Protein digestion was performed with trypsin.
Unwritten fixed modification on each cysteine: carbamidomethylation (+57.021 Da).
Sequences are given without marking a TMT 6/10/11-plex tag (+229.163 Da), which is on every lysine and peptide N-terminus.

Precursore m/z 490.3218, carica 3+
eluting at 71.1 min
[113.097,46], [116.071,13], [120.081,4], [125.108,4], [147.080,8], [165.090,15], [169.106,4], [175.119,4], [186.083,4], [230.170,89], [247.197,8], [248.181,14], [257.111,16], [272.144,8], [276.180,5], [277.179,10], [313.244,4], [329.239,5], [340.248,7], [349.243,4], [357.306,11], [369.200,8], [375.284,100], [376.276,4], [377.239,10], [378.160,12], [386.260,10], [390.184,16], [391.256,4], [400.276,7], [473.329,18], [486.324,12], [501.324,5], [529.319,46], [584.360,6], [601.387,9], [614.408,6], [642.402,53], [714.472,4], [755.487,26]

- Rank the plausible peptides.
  {"VAELLIQKP": "secure, 99%"}

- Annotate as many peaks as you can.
  116.07: y1 +P
473.33: y2 +K
601.39: y3 +Q
714.47: y4 +I
329.24: b1 +V
400.28: b2 +A
529.32: b3 +E
642.40: b4 +L
755.49: b5 +L
584.36: y3-NH3
501.32: a3
614.41: a4
230.17: whole tag

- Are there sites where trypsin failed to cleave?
  Count: 0.